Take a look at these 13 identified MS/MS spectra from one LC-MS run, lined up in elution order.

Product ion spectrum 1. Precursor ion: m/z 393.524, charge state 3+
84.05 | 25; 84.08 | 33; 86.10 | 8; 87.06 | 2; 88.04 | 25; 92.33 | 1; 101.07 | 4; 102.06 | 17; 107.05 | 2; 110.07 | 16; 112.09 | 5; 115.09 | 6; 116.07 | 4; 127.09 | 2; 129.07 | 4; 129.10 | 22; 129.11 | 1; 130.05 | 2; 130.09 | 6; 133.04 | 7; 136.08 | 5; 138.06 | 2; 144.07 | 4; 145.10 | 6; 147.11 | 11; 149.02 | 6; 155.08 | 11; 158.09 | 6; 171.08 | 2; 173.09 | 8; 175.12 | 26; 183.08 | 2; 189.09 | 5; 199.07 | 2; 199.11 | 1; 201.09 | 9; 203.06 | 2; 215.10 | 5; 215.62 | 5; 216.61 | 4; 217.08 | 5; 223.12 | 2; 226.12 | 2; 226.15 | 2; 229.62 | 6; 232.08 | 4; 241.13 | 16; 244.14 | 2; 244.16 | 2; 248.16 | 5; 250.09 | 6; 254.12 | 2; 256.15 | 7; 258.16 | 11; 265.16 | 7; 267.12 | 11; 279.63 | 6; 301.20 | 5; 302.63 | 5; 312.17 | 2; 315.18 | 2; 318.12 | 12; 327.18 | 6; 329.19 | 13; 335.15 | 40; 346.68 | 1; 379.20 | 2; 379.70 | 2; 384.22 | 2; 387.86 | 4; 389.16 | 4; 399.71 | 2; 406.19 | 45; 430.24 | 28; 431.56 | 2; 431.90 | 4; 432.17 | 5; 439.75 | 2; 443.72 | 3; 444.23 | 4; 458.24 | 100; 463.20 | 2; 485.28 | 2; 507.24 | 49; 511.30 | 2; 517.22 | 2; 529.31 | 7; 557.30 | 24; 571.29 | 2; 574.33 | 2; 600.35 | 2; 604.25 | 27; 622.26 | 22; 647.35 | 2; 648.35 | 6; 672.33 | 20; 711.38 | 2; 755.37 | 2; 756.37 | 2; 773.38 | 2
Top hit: TRAEVDTAC(+57.02)R (99%)
Elemental formula: C45H79N17O18S
Assigned peaks: 175.12: y(1), 335.15: y(2), 406.19: y(3), 507.24: y(4), 254.12: y(4) 2+, 622.26: y(5), 258.16: b(2), 329.19: b(3), 458.24: b(4), 229.62: b(4) 2+, 557.30: b(5), 672.33: b(6), 773.38: b(7), 158.09: y(1)-NH3, 318.12: y(2)-NH3, 389.16: y(3)-NH3, 604.25: y(5)-H2O, 302.63: y(5)-H2O 2+, 241.13: b(2)-NH3, 312.17: b(3)-NH3, 755.37: b(7)-H2O, 301.20: a(3), 430.24: a(4), 529.31: a(5), 145.10: int TA-CO, 155.08: int TA-H2O, 173.09: int TA, 183.08: int AE-H2O, 189.09: int DT-CO, 199.07: int DT-H2O, 201.09: int AE, 215.10: int VD, 217.08: int DT, 232.08: int AC(+57.02), 84.05: immonium E-H2O, 88.04: immonium D, 102.06: immonium E, 112.09: immonium R-NH3, 129.11: immonium R, 133.04: immonium C(cam)

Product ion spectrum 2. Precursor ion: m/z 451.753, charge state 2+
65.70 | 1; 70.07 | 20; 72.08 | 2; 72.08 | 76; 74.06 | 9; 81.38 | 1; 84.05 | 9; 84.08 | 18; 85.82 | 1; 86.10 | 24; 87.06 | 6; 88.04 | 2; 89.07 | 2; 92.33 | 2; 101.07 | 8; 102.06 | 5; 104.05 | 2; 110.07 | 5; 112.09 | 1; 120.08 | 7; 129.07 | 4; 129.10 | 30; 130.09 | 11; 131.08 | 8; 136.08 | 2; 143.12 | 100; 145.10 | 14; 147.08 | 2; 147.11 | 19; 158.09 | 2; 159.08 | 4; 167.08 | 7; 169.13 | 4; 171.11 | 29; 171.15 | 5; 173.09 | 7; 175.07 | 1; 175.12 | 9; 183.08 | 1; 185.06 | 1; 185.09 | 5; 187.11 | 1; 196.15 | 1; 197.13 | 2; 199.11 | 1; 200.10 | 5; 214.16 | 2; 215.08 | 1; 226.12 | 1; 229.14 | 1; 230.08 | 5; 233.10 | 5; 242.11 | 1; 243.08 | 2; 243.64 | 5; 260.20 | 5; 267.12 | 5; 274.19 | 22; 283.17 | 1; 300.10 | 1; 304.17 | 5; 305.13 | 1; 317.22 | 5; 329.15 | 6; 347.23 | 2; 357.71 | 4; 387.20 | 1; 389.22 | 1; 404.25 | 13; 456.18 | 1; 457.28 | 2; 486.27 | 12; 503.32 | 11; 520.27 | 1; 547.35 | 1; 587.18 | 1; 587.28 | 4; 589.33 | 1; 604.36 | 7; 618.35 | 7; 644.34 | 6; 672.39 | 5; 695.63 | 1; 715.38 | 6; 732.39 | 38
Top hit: AVNDVSGLK (99%)
Elemental formula: C38H67N11O14
Assigned peaks: 147.11: y(1), 260.20: y(2), 317.22: y(3), 404.25: y(4), 503.32: y(5), 618.35: y(6), 732.39: y(7), 171.11: b(2), 129.10: y(1)-H2O, 130.09: y(1)-NH3, 143.12: a(2), 187.11: int VS, 230.08: int ND, 329.15: int VND, 72.08: immonium V, 84.08: immonium K-NH3, 86.10: immonium L/I, 87.06: immonium N, 88.04: immonium D

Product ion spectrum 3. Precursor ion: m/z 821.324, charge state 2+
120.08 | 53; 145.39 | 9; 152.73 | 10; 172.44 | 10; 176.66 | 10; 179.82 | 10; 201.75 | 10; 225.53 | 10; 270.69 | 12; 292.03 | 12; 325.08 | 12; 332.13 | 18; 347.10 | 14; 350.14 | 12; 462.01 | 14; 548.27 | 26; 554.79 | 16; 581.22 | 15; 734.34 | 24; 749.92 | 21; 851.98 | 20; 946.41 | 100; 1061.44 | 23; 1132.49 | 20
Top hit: DSFC(+57.02)ADPDGEGQDTK (90%)
Elemental formula: C65H96N18O30S
Assigned peaks: 548.27: y(5), 734.34: y(7), 946.41: y(9), 1061.44: y(10), 1132.49: y(11), 350.14: b(3), 581.22: b(5), 332.13: b(3)-H2O, 347.10: int C(+57.02)AD, 120.08: immonium F

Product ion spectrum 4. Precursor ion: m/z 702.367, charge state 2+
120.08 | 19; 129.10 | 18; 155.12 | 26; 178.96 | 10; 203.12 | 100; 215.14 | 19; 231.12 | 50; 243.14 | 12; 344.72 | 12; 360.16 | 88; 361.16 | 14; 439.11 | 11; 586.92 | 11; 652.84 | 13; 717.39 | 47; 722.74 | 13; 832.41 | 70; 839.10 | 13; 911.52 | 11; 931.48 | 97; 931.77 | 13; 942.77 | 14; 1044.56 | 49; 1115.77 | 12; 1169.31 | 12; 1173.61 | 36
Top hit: VMEIVDADEKVR (99%)
Elemental formula: C59H102N16O21S
Assigned peaks: 717.39: y(6), 832.41: y(7), 931.48: y(8), 1044.56: y(9), 1173.61: y(10), 652.84: y(11) 2+, 231.12: b(2), 360.16: b(3), 203.12: a(2)

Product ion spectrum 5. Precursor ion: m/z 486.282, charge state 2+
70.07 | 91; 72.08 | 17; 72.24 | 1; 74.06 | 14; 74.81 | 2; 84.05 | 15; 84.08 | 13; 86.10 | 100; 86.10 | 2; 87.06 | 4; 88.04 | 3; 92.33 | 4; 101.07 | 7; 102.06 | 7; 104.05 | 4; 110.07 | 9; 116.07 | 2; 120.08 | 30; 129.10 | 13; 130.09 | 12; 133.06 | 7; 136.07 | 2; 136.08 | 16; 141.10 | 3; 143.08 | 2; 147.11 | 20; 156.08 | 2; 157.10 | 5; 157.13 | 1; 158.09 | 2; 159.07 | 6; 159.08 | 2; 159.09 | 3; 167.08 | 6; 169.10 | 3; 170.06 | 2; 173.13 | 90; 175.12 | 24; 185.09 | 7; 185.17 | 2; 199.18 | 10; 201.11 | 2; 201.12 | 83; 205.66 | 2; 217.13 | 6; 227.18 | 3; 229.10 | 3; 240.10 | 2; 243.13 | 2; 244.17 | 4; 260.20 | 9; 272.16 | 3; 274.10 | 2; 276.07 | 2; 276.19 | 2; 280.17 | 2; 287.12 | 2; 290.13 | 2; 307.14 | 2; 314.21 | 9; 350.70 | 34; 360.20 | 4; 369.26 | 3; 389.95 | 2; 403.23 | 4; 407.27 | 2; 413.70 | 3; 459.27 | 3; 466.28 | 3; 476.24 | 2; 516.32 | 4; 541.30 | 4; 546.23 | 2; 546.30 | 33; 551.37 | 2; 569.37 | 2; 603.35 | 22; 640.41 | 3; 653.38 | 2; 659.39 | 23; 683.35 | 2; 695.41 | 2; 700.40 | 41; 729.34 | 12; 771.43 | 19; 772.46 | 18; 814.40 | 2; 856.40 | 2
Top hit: SLAPSILDR (99%)
Elemental formula: C42H74N12O14
Assigned peaks: 175.12: y(1), 403.23: y(3), 516.32: y(4), 603.35: y(5), 700.40: y(6), 350.70: y(6) 2+, 771.43: y(7), 201.12: b(2), 272.16: b(3), 158.09: y(1)-NH3, 173.13: a(2), 244.17: a(3), 141.10: int AP-CO, 157.10: int PS-CO, 167.08: int PS-H2O, 169.10: int AP, 185.09: int PS, 199.18: int IL-CO, 227.18: int IL, 70.07: immonium P, 86.10: immonium L/I, 88.04: immonium D
Likely interfering peptide: SLLLSVNAR, 2+, precursor 486.80. Ions: 314.21: b(3), 360.20: y(3), 459.27: y(4), 546.30: y(5), 659.39: y(6)

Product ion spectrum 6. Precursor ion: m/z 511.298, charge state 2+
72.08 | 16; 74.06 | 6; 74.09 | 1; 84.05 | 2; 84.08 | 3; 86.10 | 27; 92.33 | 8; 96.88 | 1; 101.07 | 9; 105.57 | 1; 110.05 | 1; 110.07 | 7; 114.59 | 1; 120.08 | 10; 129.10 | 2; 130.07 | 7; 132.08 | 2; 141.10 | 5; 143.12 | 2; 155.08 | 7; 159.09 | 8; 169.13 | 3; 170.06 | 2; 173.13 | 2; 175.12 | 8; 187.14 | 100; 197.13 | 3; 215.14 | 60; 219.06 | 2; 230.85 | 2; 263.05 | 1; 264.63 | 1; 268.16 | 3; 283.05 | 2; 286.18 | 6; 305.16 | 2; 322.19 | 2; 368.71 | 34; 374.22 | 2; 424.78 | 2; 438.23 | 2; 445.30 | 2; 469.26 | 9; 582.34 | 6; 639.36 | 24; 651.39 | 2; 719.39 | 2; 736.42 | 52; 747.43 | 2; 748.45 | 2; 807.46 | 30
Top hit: TLAPGLFFR (99%)
Elemental formula: C50H76N12O11
Assigned peaks: 175.12: y(1), 322.19: y(2), 469.26: y(3), 582.34: y(4), 639.36: y(5), 736.42: y(6), 368.71: y(6) 2+, 807.46: y(7), 215.14: b(2), 286.18: b(3), 305.16: y(2)-NH3, 719.39: y(6)-NH3, 197.13: b(2)-H2O, 268.16: b(3)-H2O, 74.06: a(1), 187.14: a(2), 155.08: int PG, 86.10: immonium L/I, 120.08: immonium F

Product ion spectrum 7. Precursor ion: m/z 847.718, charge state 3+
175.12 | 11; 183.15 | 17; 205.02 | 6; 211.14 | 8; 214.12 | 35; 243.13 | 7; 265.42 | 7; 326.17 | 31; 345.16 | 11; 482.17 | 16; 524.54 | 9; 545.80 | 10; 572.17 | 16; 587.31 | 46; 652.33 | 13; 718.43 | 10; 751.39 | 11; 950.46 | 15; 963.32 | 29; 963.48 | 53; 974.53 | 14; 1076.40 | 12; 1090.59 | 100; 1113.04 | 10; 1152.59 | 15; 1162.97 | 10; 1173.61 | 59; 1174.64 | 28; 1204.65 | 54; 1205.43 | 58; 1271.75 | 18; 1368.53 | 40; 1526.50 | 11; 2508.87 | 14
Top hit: C(+57.02)C(+57.02)NHPYMIEYPIDPVTQEFK (90%)
Elemental formula: C113H165N27O34S3
Assigned peaks: 652.33: y(5), 751.39: y(6), 963.48: y(8), 1173.61: y(10), 587.31: y(10) 2+, 572.17: b(4), 963.32: b(7), 482.17: b(7) 2+, 1076.40: b(8), 1205.43: b(9), 1368.53: b(10), 183.15: int PI-CO, 211.14: int PI, 243.13: int IE

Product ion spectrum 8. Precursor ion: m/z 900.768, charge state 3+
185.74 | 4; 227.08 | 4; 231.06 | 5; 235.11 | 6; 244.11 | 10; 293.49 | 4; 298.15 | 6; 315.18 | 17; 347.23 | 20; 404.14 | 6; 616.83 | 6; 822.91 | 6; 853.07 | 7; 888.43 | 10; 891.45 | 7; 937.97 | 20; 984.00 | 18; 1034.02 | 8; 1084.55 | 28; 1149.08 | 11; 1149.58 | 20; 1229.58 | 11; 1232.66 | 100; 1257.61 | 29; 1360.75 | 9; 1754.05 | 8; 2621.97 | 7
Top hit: WGC(+57.02)ETTGQAYWKPSSSWDLISLK (90%)
Elemental formula: C123H178N30O37S
Assigned peaks: 347.23: y(3), 1232.66: y(11), 616.83: y(11) 2+, 1360.75: y(12), 1034.02: y(18) 2+, 1084.55: y(19) 2+, 1149.08: y(20) 2+, 1257.61: y(22) 2+, 244.11: b(2), 404.14: b(3), 235.11: int AY, 315.18: int WK, 1149.58: y(20) 2+ isotope

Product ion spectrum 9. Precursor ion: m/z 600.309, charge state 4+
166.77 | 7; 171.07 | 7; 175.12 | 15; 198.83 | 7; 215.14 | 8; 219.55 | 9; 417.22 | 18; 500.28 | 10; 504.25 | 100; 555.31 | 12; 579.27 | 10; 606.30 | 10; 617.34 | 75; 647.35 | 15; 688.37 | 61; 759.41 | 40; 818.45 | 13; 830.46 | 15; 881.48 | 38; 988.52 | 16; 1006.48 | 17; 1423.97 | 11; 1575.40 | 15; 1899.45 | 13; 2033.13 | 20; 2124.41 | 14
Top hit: KNFESLSEAFSVASAAAALSQNR (90%)
Elemental formula: C103H164N30O36
Assigned peaks: 175.12: y(1), 417.22: y(3), 504.25: y(4), 617.34: y(5), 688.37: y(6), 759.41: y(7), 830.46: y(8), 988.52: y(10), 606.30: b(5), 1006.48: b(9)

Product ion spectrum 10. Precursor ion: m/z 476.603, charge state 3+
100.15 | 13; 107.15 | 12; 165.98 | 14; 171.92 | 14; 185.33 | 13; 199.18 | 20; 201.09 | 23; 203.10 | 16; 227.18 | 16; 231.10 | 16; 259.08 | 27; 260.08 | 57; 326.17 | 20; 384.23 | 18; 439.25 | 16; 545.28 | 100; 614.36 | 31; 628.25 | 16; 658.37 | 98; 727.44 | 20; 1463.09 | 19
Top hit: AEITELILWRPS (90%)
Elemental formula: C66H106N16O19
Assigned peaks: 203.10: y(2), 545.28: y(4), 658.37: y(5), 614.36: y(10) 2+, 201.09: b(2), 199.18: int LI-CO, 227.18: int LI, 231.10: int TE

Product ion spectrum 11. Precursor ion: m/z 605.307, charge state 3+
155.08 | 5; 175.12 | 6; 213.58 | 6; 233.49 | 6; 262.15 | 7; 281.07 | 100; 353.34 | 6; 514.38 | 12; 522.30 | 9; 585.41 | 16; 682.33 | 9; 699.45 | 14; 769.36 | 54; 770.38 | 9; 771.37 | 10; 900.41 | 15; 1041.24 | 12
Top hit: VGLFTEIGPMSC(+57.02)FISR (90%)
Elemental formula: C81H128N20O23S2
Assigned peaks: 175.12: y(1), 262.15: y(2), 522.30: y(4), 682.33: y(5), 769.36: y(6), 900.41: y(7)

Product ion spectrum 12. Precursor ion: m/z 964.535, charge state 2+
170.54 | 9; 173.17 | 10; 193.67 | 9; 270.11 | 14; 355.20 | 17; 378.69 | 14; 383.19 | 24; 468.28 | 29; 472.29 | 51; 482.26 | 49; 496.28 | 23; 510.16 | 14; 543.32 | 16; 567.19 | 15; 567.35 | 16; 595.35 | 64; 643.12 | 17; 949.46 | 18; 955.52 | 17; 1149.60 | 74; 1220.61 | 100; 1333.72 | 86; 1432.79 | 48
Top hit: LPNGLVIASLENYAPLSR selected as M+1 (90%)
Elemental formula: C87H143N23O26
Assigned peaks: 472.29: y(4), 543.32: y(5), 949.46: y(8), 1149.60: y(10), 1220.61: y(11), 1333.72: y(12), 1432.79: y(13), 955.52: parent-NH3 2+

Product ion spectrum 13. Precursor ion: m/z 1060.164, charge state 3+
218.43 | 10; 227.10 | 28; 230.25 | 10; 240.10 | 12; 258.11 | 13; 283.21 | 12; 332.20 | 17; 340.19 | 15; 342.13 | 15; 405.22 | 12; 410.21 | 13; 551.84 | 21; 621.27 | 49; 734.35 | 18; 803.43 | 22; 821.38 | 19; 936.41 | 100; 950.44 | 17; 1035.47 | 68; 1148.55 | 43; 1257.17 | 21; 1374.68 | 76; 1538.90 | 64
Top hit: EQVALYVDLDDIAEDDPELVDSIC(+57.02)ENAK (90%)
Elemental formula: C135H212N32O54S
Assigned peaks: 332.20: y(3), 621.27: y(5), 734.35: y(6), 821.38: y(7), 936.41: y(8), 1035.47: y(9), 1148.55: y(10), 258.11: b(2), 803.43: b(7), 1374.68: b(12), 950.44: y(17)-H2O 2+, 240.10: b(2)-H2O, 410.21: b(4)-H2O, 227.10: int PE, 342.13: int DPE

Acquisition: Source organism: Mus musculus. The sample: strain: A20; tumor type: B cell lymphoma; extract: membrane-enriched fraction. Enzyme: trypsin. Spectra were acquired by HCD fragmentation; the instrument was Q Exactive.